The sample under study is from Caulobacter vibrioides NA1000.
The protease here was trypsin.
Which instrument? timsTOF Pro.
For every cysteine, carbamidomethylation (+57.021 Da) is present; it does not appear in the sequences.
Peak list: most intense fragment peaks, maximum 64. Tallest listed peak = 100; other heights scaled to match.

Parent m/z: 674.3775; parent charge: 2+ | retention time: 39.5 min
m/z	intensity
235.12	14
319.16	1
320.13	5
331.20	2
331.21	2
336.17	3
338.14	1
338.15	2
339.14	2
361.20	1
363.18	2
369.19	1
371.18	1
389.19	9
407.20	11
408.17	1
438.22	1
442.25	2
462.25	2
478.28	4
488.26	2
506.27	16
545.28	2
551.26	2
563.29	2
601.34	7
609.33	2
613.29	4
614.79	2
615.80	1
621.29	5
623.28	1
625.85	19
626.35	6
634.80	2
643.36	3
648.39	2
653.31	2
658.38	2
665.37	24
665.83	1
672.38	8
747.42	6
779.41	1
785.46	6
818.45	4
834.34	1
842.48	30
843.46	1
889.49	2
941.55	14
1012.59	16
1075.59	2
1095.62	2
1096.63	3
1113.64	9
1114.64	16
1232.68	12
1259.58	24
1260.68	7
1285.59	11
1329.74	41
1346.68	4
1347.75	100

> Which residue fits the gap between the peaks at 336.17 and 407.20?
The spacing comes out at 71.03. That corresponds to alanine (A), residue mass 71.04.

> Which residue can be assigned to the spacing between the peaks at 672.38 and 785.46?
Observed 113.08, residue mass 113.08, matched to leucine or isoleucine (L/I).

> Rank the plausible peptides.
PHTAVGLAAAQGVR
Confidence: 99%

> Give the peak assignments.
331.21 y3
601.34 y6
672.38 y7
785.46 y8
842.48 y9
941.55 y10
1012.59 y11
1113.64 y12
625.85 y13^2
235.12 b2
336.17 b3
407.20 b4
506.27 b5
747.42 b8
818.45 b9
889.49 b10
1095.62 y12-H2O
1232.68 y13-H2O
389.19 b4-H2O
488.26 b5-H2O
478.28 a5
665.37 precursor-H2O^2
1347.75 precursor

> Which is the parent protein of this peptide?
Threonine synthase (CCNA_03510, A0A0H3CCG0), residues 385 to 398.

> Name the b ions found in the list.
b2, b3, b4, b5, b8, b9 and b10.

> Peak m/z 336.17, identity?
It is b3 at m/z 336.17: the first 3 residues (PHT), charge 1+.

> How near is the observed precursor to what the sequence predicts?
By calculation the m/z is 674.3782, which means an error of -1.1 ppm.